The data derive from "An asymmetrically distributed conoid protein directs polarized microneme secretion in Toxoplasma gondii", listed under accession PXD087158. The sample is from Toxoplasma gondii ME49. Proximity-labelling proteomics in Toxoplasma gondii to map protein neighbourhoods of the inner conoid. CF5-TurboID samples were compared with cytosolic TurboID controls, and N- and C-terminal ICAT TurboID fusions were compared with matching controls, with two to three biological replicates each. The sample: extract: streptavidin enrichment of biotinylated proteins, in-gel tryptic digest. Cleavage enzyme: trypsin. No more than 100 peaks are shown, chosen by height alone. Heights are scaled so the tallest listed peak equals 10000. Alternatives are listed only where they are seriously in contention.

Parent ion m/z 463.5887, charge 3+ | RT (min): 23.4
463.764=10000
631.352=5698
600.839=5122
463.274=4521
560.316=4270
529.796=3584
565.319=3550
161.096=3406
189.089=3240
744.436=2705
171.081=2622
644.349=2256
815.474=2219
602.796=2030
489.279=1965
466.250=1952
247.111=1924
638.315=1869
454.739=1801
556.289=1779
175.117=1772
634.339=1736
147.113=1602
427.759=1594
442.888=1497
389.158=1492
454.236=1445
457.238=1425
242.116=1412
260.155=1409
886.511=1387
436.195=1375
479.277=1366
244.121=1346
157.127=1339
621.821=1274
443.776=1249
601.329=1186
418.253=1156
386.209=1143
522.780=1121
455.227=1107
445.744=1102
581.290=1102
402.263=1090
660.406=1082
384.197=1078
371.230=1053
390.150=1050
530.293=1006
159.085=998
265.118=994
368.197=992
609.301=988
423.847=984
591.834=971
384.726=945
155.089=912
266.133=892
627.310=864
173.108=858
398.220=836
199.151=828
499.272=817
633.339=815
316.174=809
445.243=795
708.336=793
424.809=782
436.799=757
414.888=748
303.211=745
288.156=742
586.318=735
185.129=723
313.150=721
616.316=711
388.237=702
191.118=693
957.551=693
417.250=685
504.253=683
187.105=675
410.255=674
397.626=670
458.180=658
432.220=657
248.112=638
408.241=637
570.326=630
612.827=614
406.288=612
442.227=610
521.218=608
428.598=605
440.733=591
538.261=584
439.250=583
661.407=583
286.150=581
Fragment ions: y6 631.352 | y13^2+ 600.839 | y5 560.316 | y11^2+ 529.796 | y12^2+ 565.319 | b2 189.089 | y7 744.436 | y14^2+ 644.349 | y8 815.474 | y4 489.279 | y1 147.113 | b3-H2O 242.116 | y9 886.511 | y10^2+ 479.277 | b14^2+ 621.821 | y11^2+ isotope 530.293 | y13-H2O^2+ 591.834 | b8-H2O 627.310 | y2 303.211 | b4-H2O 313.150 | y10 957.551 | y8^2+ 408.241
Shortlist:
1) TSAATAAALAAADRK, probability 99%
PTMs: none
Formula: C57H101N19O21
Intensity explained: 33%
Protein match: Signal peptidase (TGME49_214090, S8EZH5)
Protein positions: 624-638
Protein's organism: Toxoplasma gondii
Order taken from the database: A12-D13